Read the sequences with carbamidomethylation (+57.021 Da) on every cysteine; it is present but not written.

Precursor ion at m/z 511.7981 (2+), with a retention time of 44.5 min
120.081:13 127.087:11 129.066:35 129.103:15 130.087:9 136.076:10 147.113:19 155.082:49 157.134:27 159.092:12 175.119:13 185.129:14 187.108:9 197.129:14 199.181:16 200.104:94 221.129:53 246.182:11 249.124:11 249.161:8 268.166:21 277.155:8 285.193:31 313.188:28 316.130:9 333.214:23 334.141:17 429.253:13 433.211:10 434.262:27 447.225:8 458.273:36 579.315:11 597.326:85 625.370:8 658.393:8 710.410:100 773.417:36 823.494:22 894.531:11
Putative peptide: GAALIYTSVK
Probability: 99%
Competing matches: none found
Calculated mass: 1021.5808 Da
Mass error: +0.8 ppm
Backbone bonds with an ion: 8 of 9
Observed mass: 1021.582 Da
Order not shown by the fragments: G1-A2
Assigned peaks:
- 147.113: y1 +K
- 246.182: y2 +V
- 333.214: y3 +S
- 434.262: y4 +T
- 597.326: y5 +Y
- 710.410: y6 +I
- 823.494: y7 +L
- 894.531: y8 +A
- 129.066: b2 +GA
- 200.104: b3 +A
- 313.188: b4 +L
- 129.103: y1-18
- 130.087: y1-17
- 579.315: y5-18
- 285.193: a4
- 157.134: internal-AL-28
- 185.129: internal-AL
- 187.108: internal-SV
- 249.161: internal-IY-28
- 277.155: internal-IY
- 136.076: immonium Y

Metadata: Taxon: Homo sapiens. The peptide ions were fragmented by HCD.